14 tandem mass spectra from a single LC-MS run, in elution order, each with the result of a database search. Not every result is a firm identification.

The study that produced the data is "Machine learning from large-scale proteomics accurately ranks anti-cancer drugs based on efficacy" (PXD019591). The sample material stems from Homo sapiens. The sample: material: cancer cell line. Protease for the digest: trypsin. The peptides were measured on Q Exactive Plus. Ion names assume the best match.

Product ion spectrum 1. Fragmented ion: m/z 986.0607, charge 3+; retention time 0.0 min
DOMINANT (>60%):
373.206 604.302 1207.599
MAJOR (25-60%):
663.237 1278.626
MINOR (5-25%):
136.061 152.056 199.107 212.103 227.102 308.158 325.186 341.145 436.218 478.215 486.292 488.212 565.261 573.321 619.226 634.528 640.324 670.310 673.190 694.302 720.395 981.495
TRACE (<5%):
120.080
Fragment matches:
- y(3) +PEK, 373.206
- y(4) +L, 486.292
- y(5) +S, 573.321
- y(6) +F, 720.395
- y(8) +NF, 981.495
- y(10) +PE, 1207.599
- y(10)²⁺, 604.302
- y(11) +A, 1278.626
- b(3)-H3PO4, 325.186
- b(5)-NH3, 663.237
- PE-CO internal, 199.107
- PE internal, 227.102
- PEN internal, 341.145
- PENF internal, 488.212
- immonium F, 120.080
Match: QIT(+79.97)QEEDDS(+79.97)DEEVAPENFFSLPEK [probable]
Elemental formula: C120H180N28O55P2
Precursor mass error: -0.7 ppm
Intensity explained: 76%
Protein match: Proline-rich protein PRCC (PRCC, Q92733)
Species: Homo sapiens

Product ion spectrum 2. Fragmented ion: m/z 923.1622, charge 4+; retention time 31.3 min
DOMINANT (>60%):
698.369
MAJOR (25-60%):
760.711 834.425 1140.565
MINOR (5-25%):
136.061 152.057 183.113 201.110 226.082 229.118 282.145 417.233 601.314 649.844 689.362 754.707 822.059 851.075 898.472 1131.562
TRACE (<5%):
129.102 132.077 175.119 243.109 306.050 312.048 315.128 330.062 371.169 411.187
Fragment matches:
- y(1) +R, 175.119
- y(7)²⁺, 417.233
- y(11)²⁺, 601.314
- y(12)²⁺ +P, 649.844
- y(13)²⁺ +P, 698.369
- y(16)²⁺ +GSQ, 834.425
- y(17)²⁺ +K, 898.472
- y(21)²⁺, 1140.565
- y(21)³⁺, 760.711
- b(2) +EV, 229.118
- y(13)-H2O²⁺, 689.362
- y(21)-H2O²⁺, 1131.562
- b(3)-H2O, 282.145
- b(4)-H2O, 411.187
- NQ internal, 243.109
- AEN internal, 315.128
- NQQ internal, 371.169
Match: EVAENQQNQS(+79.97)SDPEEEKGSQPPPAAESQSSLRR [uncertain] / EVAENQQNQSS(+79.97)DPEEEKGSQPPPAAESQSSLRR [outside chance]
These differ only in where the modification sits.
Protein match: Band 4.1-like protein 2 (EPB41L2, O43491)
Species: Homo sapiens

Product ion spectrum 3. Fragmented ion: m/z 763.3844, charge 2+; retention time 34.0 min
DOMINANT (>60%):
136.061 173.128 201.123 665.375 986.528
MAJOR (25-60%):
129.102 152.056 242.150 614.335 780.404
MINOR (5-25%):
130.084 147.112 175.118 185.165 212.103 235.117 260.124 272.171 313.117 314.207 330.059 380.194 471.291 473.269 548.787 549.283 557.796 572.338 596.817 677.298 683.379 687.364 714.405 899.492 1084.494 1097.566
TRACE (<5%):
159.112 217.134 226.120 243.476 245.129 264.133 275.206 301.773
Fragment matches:
- y(1) +K, 147.112
- y(2) +K, 275.206
- y(9), 1084.494
- b(2) +SI, 201.123
- b(3) +I, 314.207
- y(1)-H2O, 129.102
- y(1)-NH3, 130.084
- y(5)-H3PO4, 572.338
- y(8)-H3PO4, 899.492
- y(9)-H3PO4, 986.528
- y(10)-H3PO4²⁺, 557.796
- y(11)-H3PO4²⁺, 614.335
- a(2), 173.128
- prec-H3PO4²⁺, 714.405
- IQ internal, 242.150
Match: SIIQSAQQDS(+79.97)IKK [secure]
Elemental formula: C61H109N18O25P
Precursor mass error: -0.4 ppm
Intensity explained: 47%
Protein match: Stalled ribosome sensor GCN1 (GCN1, Q92616)
Species: Homo sapiens

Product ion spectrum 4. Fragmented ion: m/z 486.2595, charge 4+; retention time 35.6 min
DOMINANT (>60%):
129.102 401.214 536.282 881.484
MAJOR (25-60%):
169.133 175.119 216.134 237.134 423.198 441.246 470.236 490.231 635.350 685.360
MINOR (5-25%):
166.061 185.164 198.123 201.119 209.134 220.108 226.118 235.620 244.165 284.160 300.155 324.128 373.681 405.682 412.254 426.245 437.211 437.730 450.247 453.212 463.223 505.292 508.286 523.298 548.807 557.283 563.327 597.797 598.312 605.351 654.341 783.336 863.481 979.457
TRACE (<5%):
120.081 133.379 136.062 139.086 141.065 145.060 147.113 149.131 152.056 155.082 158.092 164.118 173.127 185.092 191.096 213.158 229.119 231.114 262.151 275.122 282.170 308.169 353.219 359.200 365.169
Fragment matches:
- y(1) +R, 175.119
- y(3) +PE, 401.214
- y(6) +SKS(+79.97), 783.336
- y(8) +PV, 979.457
- y(8)²⁺, 490.231
- y(10)²⁺ +SK, 597.797
- y(11)²⁺ +I, 654.341
- b(2) +VH, 237.134
- b(3) +A, 308.169
- b(4) +D, 423.198
- b(5) +L, 536.282
- b(6) +V, 635.350
- y(1)-NH3, 158.092
- y(4)-H3PO4, 470.236
- y(4)-H3PO4²⁺, 235.620
- y(6)-H3PO4, 685.360
- y(8)-H3PO4, 881.484
- y(8)-H3PO4²⁺, 441.246
- y(9)-H3PO4²⁺, 505.292
- y(10)-H3PO4²⁺, 548.807
- y(11)-H3PO4²⁺, 605.351
- a(5), 508.286
- LV-CO internal, 185.164
- SK-H2O internal, 198.123
- LV internal, 213.158
- SK internal, 216.134
- DL internal, 229.119
- PVS internal, 284.160
- ADL internal, 300.155
- HAD internal, 324.128
- SKPV internal, 412.254
- HADL internal, 437.211
Match: VHADLVISKPVSKS(+79.97)PER [secure]
Elemental formula: C82H141N24O28P
Precursor mass error: +0.2 ppm
Intensity explained: 68%
Protein match: AT-rich interactive domain-containing protein 4B (ARID4B, Q4LE39)
Species: Homo sapiens

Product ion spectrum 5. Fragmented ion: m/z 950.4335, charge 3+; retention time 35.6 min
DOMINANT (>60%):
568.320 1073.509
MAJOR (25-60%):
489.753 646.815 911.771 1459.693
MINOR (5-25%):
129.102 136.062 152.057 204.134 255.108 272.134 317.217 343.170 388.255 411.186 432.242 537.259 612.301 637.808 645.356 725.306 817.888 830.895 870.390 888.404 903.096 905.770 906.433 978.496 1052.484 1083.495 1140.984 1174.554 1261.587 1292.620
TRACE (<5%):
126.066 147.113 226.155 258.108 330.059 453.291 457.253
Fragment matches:
- y(1) +K, 147.113
- y(2) +G, 204.134
- y(3) +L, 317.217
- y(4) +A, 388.255
- y(6) +QE, 645.356
- y(10), 1073.509
- y(10)²⁺, 537.259
- y(11) +T, 1174.554
- y(12) +S, 1261.587
- y(14) +PT, 1459.693
- b(2) +DR, 272.134
- b(3) +A, 343.170
- b(5) +PK, 568.320
- b(8)²⁺ +PPT, 432.242
- b(9) +D, 978.496
- b(9)²⁺, 489.753
- b(12)²⁺ +GST, 612.301
- y(1)-H2O, 129.102
- b(2)-NH3, 255.108
- b(13)-H3PO4, 1292.620
- b(13)-H3PO4²⁺, 646.815
- PK internal, 226.155
- QE internal, 258.108
- PPTD internal, 411.186
- RAPK internal, 453.291
Match: DRAPKPPTDGSTS(+79.97)PTSTPSEDQEALGK [probable]
Elemental formula: C114H186N33O50P
Precursor mass error: +0.8 ppm
Intensity explained: 67%
Protein match: Lysine-specific demethylase 2B (KDM2B, Q8NHM5)
Species: Homo sapiens

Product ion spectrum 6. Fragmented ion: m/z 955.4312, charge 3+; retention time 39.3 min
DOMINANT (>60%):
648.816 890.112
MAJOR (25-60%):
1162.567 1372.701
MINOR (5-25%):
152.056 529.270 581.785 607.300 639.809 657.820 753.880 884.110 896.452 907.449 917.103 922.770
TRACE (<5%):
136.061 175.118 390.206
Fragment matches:
- y(1) +R, 175.118
- y(3) +NT, 390.206
- y(11), 1162.567
- y(11)²⁺, 581.785
- y(13) +PL, 1372.701
- b(9)²⁺, 529.270
- b(11)-H3PO4²⁺, 607.300
- prec-H3PO4³⁺, 922.770
Match: LREQGTESRS(+79.97)ST(+79.97)PLPTISSSAENTR [outside chance] / LREQGTESRSS(+79.97)T(+79.97)PLPTISSSAENTR [outside chance] / LREQGTES(+79.97)RSST(+79.97)PLPTISSSAENTR [outside chance] / LREQGT(+79.97)ESRSST(+79.97)PLPTISSSAENTR [outside chance]
These differ only in where the modification sits.

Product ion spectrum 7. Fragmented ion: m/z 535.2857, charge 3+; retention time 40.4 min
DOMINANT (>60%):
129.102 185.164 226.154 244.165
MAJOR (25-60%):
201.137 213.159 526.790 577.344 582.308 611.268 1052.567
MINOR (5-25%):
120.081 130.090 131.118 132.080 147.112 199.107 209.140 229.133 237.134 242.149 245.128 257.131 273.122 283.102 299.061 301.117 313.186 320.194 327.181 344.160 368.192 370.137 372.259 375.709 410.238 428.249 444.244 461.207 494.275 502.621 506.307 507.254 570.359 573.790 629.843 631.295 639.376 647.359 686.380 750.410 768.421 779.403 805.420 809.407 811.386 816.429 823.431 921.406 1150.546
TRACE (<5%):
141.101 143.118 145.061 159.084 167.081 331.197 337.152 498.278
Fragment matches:
- y(1) +K, 147.112
- y(2) +P, 244.165
- y(3) +K, 372.259
- y(5) +PT, 570.359
- y(11), 1150.546
- b(2) +IV, 213.159
- y(1)-H2O, 129.102
- y(2)-H2O, 226.154
- y(6)-H3PO4, 639.376
- y(6)-H3PO4²⁺, 320.194
- y(7)-H3PO4, 768.421
- y(10)-H3PO4²⁺, 498.278
- y(11)-H3PO4, 1052.567
- y(11)-H3PO4²⁺, 526.790
- y(12)-NH3²⁺, 631.295
- y(13)-H3PO4²⁺, 647.359
- a(2), 185.164
- prec-H3PO4³⁺, 502.621
Match: IVLQGGGLES(+79.97)PTKPK [secure]
Elemental formula: C68H119N18O24P
Precursor mass error: -1.8 ppm
Intensity explained: 51%
Protein match: Homeobox protein BarH-like 1 (BARX1, Q9HBU1)
Species: Homo sapiens

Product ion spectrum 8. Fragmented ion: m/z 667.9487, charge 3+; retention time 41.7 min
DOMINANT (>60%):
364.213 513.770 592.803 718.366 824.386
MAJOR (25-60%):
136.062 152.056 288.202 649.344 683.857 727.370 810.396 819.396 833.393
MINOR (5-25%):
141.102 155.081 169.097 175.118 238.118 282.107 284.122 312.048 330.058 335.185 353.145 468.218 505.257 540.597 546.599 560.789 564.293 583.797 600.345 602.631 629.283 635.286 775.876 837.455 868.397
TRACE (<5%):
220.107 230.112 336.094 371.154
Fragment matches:
- y(1) +R, 175.118
- y(2) +L, 288.202
- y(6)²⁺, 364.213
- y(9)²⁺ +PSD, 513.770
- y(10)²⁺ +T, 564.293
- y(11)²⁺ +G, 592.803
- y(12)²⁺ +L, 649.344
- b(2) +AP, 169.097
- b(3) +S(+79.97), 336.094
- y(9)-NH3²⁺, 505.257
- y(11)-H2O²⁺, 583.797
- y(13)-H3PO4²⁺, 683.857
- y(14)-H3PO4²⁺, 727.370
- b(3)-H3PO4, 238.118
- b(4)-H3PO4, 353.145
- a(2), 141.102
- prec-H3PO4³⁺, 635.286
Match: APS(+79.97)DSS(+79.97)LGTPSDGRPELR [probable] / APS(+79.97)DS(+79.97)SLGTPSDGRPELR [outside chance]
These differ only in where the modification sits.
Elemental formula: C75H126N24O36P2
Precursor mass error: +0.0 ppm
Intensity explained: 54%
Protein match: Cdc42-interacting protein 4 (TRIP10, Q15642)
Species: Homo sapiens

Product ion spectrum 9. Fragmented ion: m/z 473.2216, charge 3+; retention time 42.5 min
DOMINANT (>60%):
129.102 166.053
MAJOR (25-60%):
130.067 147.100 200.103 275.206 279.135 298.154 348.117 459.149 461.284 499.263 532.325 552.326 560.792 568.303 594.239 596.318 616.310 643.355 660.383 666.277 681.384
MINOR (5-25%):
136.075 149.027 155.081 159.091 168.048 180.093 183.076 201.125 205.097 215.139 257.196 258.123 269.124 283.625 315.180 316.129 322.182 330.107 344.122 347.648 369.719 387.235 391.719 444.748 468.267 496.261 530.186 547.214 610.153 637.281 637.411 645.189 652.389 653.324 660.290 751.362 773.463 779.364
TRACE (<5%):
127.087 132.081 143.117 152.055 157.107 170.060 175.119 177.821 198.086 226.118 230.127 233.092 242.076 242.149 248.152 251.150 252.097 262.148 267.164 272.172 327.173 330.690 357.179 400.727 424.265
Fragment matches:
- y(2) +KK, 275.206
- y(3) +W, 461.284
- y(4) +A, 532.325
- y(5) +Q, 660.383
- y(5)²⁺, 330.690
- y(6) +I, 773.463
- y(6)²⁺, 387.235
- y(7)²⁺ +D, 444.748
- b(2) +AQ, 200.103
- b(5) +S(+79.97)YD, 645.189
- y(1)-H2O, 129.102
- y(2)-H2O, 257.196
- y(5)-NH3, 643.355
- y(5)-NH3²⁺, 322.182
- y(9)-H3PO4²⁺, 560.792
- b(2)-NH3, 183.076
- b(3)-H3PO4, 269.124
- b(5)-H3PO4, 547.214
- b(6)-H3PO4, 660.290
- IQAW internal, 499.263
- immonium Y, 136.075
- immonium W, 159.091
Match: AQS(+79.97)YDIQAWKK [secure]
Elemental formula: C61H93N16O21P
Precursor mass error: -0.6 ppm
Intensity explained: 35%
Protein match: PH-interacting protein (PHIP, Q8WWQ0)
Species: Homo sapiens

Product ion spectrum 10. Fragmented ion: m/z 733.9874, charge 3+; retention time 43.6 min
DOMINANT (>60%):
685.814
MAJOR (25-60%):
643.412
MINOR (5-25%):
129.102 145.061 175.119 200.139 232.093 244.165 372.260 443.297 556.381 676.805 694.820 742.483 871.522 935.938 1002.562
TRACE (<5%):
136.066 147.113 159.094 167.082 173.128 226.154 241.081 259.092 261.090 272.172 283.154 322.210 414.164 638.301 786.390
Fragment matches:
- y(1) +K, 147.113
- y(2) +P, 244.165
- y(3) +K, 372.260
- y(4) +A, 443.297
- y(5) +L, 556.381
- y(6) +S, 643.412
- y(6)²⁺, 322.210
- y(7) +V, 742.483
- y(8) +E, 871.522
- y(9) +M, 1002.562
- b(2) +SG, 145.061
- b(3) +S, 232.093
- y(1)-H2O, 129.102
- y(2)-H2O, 226.154
- y(15)-H3PO4²⁺, 786.390
- y(18)-H3PO4²⁺, 935.938
- AK internal, 200.139
- EE-H2O internal, 241.081
- EE internal, 259.092
- EM internal, 261.090
- PSDN internal, 414.164
Match: SGSPSDNS(+79.97)GAEEMEVSLAKPK [probable] / SGSPS(+79.97)DNSGAEEMEVSLAKPK [outside chance]
These differ only in where the modification sits.
Elemental formula: C86H143N24O39PS
Precursor mass error: +0.1 ppm
Intensity explained: 52%
Protein match: RAC-alpha serine/threonine-protein kinase (AKT1, P31749)
Species: Homo sapiens

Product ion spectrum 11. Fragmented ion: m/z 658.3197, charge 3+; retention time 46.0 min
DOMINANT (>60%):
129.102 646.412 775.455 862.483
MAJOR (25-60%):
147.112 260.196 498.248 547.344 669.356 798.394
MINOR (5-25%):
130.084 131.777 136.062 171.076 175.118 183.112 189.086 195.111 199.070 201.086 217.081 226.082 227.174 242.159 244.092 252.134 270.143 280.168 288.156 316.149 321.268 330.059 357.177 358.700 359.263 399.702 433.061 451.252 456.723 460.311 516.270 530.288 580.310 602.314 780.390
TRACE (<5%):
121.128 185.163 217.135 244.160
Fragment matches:
- y(1) +K, 147.112
- y(2) +L, 260.196
- y(3) +V, 359.263
- y(4) +T, 460.311
- y(5) +S, 547.344
- y(6) +V, 646.412
- y(7) +E, 775.455
- y(8) +S, 862.483
- y(1)-H2O, 129.102
- y(1)-NH3, 130.084
- y(10)-H2O²⁺, 530.288
- b(3)-H3PO4, 270.143
- b(7)-H3PO4, 669.356
- b(8)-H3PO4, 798.394
- b(8)-H3PO4²⁺, 399.702
- b(9)-H3PO4²⁺, 456.723
- TS-H2O internal, 171.076
- TS internal, 189.086
- SE-H2O internal, 199.070
- AE internal, 201.086
- SE internal, 217.081
- EN-H2O internal, 226.082
- EN internal, 244.092
- VST internal, 288.156
- SEV internal, 316.149
Match: S(+79.97)SLKAEAENTSEVSTVLK [uncertain] / SS(+79.97)LKAEAENTSEVSTVLK [uncertain]
These differ only in where the modification sits.
Protein match: Serine/threonine-protein kinase N1 (PKN1, Q16512)
Species: Homo sapiens

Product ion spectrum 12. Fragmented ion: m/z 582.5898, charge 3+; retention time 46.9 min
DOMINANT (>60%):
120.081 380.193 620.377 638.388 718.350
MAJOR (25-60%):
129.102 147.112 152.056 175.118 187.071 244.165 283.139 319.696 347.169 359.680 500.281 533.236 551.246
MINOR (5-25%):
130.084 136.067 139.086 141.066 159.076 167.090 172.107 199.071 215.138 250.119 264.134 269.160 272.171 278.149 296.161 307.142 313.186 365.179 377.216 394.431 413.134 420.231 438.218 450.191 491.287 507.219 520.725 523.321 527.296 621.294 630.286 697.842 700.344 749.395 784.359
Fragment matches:
- y(1) +K, 147.112
- y(2) +P, 244.165
- y(5) +PIS(+79.97), 621.294
- y(6) +P, 718.350
- y(6)²⁺, 359.680
- b(2) +GE, 187.071
- y(1)-H2O, 129.102
- y(1)-NH3, 130.084
- y(3)-H3PO4, 313.186
- y(4)-NH3, 507.219
- y(5)-H3PO4, 523.321
- y(6)-H3PO4, 620.377
- y(6)-H2O, 700.344
- y(10)-H3PO4²⁺, 500.281
- b(6)-H3PO4, 551.246
- a(2), 159.076
- PPT-H2O internal, 278.149
- PGQ internal, 283.139
- PPT internal, 296.161
- PPGQ internal, 380.193
Match: GES(+79.97)PPTPPGQPPIS(+79.97)PK [uncertain] / GESPPT(+79.97)PPGQPPIS(+79.97)PK [uncertain]
These differ only in where the modification sits.
Protein match: Phosphatidylinositol 3,4,5-trisphosphate 5-phosphatase 1 (INPP5D, Q92835)
Species: Homo sapiens

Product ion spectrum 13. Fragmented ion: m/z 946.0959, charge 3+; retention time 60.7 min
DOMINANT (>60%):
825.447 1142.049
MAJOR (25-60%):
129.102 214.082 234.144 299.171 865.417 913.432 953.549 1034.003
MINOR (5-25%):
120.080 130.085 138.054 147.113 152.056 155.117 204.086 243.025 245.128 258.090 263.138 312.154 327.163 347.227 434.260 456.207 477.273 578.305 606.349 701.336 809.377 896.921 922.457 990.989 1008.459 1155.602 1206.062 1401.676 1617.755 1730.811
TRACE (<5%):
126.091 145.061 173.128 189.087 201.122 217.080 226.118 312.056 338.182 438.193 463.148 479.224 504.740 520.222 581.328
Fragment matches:
- y(1) +K, 147.113
- y(2) +S, 234.144
- y(3) +L, 347.227
- y(4) +S, 434.260
- y(5) +F, 581.328
- y(7) +PF, 825.447
- y(8) +K, 953.549
- y(8)²⁺, 477.273
- y(10) +SD, 1155.602
- y(10)²⁺, 578.305
- y(12) +MD, 1401.676
- y(12)²⁺, 701.336
- y(14) +SE, 1617.755
- y(14)²⁺, 809.377
- y(15) +L, 1730.811
- y(16)²⁺ +L, 922.457
- y(17)²⁺ +H, 990.989
- y(20)²⁺ +SQS, 1142.049
- b(2) +SG, 145.061
- b(3) +S(+79.97), 312.056
- y(1)-H2O, 129.102
- y(1)-NH3, 130.085
- b(3)-H3PO4, 214.082
- b(4)-H3PO4, 327.163
- b(5)-H3PO4, 456.207
- b(10)-H3PO4, 1008.459
- b(10)-H3PO4²⁺, 504.740
- prec-H3PO4³⁺, 913.432
- LS-CO internal, 173.128
- ES-CO internal, 189.087
- LS internal, 201.122
- ES internal, 217.080
- PF internal, 245.128
- SHL internal, 338.182
- SEMD internal, 463.148
- immonium F, 120.080
Match: SGS(+79.97)LESQSHLLSEMDSDKPFFSLSK [probable]
Elemental formula: C119H187N30O46PS
Precursor mass error: -0.5 ppm
Intensity explained: 71%
Protein match: FERM domain-containing protein 4B (FRMD4B, Q9Y2L6)
Species: Homo sapiens

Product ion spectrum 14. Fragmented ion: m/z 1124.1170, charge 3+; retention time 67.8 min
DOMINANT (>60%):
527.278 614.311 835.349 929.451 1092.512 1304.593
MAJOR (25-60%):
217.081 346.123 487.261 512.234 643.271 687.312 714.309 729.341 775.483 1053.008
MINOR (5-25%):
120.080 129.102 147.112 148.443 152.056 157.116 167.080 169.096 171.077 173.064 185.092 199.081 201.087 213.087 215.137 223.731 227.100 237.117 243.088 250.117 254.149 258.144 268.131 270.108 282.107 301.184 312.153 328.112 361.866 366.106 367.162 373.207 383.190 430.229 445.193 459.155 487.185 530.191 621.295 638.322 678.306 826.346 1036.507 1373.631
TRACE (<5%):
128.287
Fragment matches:
- y(1) +K, 147.112
- y(3) +PE, 373.207
- y(4) +G, 430.229
- y(5) +P, 527.278
- y(6) +S, 614.311
- y(7) +D, 729.341
- y(9) +SL, 929.451
- y(10) +Y, 1092.512
- y(12) +PD, 1304.593
- y(15)²⁺ +PTS(+79.97), 835.349
- y(1)-H2O, 129.102
- y(2)-H2O, 258.144
- y(13)-H3PO4²⁺, 687.312
- y(15)-H2O²⁺, 826.346
- b(3)-H3PO4, 254.149
- b(4)-H3PO4, 383.190
- b(5)-H3PO4, 512.234
- b(6)-H3PO4, 643.271
- b(7)-H3PO4, 714.309
- SP-H2O internal, 167.080
- SP internal, 185.092
- PD internal, 213.087
- TL internal, 215.137
- DT internal, 217.081
- PE internal, 227.100
- PTS(+79.97) internal, 366.106
Match: ALS(+79.97)EEMADTLEEGSASPTS(+79.97)PDYSLDSPGPEK [probable] / ALSEEMADTLEEGSAS(+79.97)PTS(+79.97)PDYSLDSPGPEK [outside chance]
These differ only in where the modification sits.
Elemental formula: C134H210N32O63P2S
Precursor mass error: -3.5 ppm
Intensity explained: 67%
Protein match: SAM and SH3 domain-containing protein 3 (SASH3, O75995)
Species: Homo sapiens